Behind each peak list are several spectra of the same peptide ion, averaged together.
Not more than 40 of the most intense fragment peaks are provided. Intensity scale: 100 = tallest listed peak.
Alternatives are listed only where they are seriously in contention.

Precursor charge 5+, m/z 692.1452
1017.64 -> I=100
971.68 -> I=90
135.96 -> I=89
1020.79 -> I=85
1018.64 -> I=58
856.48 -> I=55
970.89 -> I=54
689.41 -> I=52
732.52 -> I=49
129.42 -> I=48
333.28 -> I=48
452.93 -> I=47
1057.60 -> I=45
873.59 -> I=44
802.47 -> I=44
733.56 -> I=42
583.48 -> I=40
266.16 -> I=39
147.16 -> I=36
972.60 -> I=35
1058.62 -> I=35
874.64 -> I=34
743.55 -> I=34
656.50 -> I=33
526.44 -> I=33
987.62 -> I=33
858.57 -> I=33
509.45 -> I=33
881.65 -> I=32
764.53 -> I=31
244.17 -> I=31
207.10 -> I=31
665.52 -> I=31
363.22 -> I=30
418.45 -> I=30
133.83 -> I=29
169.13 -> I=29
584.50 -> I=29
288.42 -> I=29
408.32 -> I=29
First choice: RGHGVSAVASYGIYQHQEVPVSFNALYYTDK
Confidence: very likely, 90%
Molecular formula: C157H230N42O47 | Calculated mass: 3455.6899 Da | Matched intensity: 33% | Residues the ladder does not order: R1-G4, V5-A7, S10-E18, P20-F23, T29-D30
Annotated peaks: 147.16: y1+, 363.22: y3+, 526.44: y4+, 689.41: y5+, 802.47: y6+, 873.59: y7+, 987.62: y8+, 408.32: b4+, 665.52: b7+, 764.53: b8+, 418.45: b9++, 970.89: b18++, 1020.79: b19++, 333.28: b7++ or b3-H2O+

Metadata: Organism(s): Zea mays. Fragmentation used: HCD. Fragment masses are of low resolution, good to about 0.5 m/z.